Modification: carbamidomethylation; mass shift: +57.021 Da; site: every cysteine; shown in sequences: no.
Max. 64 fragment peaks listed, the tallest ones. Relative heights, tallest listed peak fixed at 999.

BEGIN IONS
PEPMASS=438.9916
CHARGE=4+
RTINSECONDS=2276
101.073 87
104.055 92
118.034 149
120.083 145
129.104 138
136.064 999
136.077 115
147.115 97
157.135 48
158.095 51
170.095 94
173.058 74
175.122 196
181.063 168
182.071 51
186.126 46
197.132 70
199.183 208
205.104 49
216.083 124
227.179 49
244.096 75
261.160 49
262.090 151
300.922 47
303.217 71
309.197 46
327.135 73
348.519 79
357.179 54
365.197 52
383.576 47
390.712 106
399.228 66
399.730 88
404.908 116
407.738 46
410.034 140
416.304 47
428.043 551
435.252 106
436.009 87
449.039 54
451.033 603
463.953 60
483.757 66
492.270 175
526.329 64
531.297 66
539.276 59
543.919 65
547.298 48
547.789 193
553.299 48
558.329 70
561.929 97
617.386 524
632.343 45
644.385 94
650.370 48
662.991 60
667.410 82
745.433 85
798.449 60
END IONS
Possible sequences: {"IIDGATAQNAMNHIKR": "near certain"}
Molecular formula: C73H125N25O23S
Theoretical neutral mass: 1751.9101 Da
Bond coverage: 9 of 15
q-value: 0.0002
Precursor neutral mass: 1751.937 Da
Order not shown by the fragments: D3-G4, A5-Q8, N12-H13
Ions assigned: imm Q (101.07), imm M (104.06), y1-NH3 (158.10), y1 (175.12), a2 (199.18), b2 (227.18), y2 (303.22), b4 (399.23), y6++ (399.73), y3 (416.30), y7++ (435.25), y8-NH3++ (483.76), y8++ (492.27), y9-NH3++ (547.79), y5 (667.41), y6 (798.45)

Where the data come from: The sample: material: bacterial cells; medium: meat simulation medium; time: exponential growth phase. Protease: trypsin. MS/MS on Q Exactive HF-X, fragmentation by HCD.